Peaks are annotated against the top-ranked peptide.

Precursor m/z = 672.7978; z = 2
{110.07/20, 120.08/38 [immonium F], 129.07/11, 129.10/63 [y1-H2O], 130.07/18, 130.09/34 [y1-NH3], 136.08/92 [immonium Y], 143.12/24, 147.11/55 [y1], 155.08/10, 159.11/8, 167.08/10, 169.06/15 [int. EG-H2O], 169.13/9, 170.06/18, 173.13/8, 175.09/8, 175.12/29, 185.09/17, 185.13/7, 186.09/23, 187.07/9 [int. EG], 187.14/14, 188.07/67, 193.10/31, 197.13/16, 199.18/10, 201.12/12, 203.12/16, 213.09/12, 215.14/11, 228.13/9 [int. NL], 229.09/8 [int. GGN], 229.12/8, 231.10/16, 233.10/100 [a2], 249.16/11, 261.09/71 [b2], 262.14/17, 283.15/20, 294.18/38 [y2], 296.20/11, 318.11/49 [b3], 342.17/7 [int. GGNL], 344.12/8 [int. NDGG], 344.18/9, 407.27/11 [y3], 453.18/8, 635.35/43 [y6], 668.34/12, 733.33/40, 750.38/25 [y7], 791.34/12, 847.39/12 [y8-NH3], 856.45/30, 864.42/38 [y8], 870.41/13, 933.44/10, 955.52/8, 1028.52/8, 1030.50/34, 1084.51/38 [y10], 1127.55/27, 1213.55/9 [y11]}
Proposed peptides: {"MEGYNDGGNLFK": 0.99}
PTMs: none | Calculated mass: 1343.5816 Da | Share of listed intensity explained: 52% | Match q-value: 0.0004 | Measured neutral mass: 1343.581 Da | Specificity: one end was not made by the enzyme | Stretches of unproven order: G7-N9

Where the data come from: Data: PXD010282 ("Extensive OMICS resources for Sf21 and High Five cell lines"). The study covers Spodoptera frugiperda and Trichoplusia ni. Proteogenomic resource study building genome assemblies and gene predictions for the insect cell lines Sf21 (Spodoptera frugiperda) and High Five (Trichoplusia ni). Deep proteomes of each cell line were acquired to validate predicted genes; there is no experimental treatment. Sample conditions: strain: Sf21; material: cells; extract: tryptic peptides, high pH reversed-phase prefractionated; method: MaxQuant Andromeda peak list, HCD FTMS. Digestion was done with trypsin. The peak lists were processed by MaxQuant, which moves fragments of known charge to their 1+ m/z.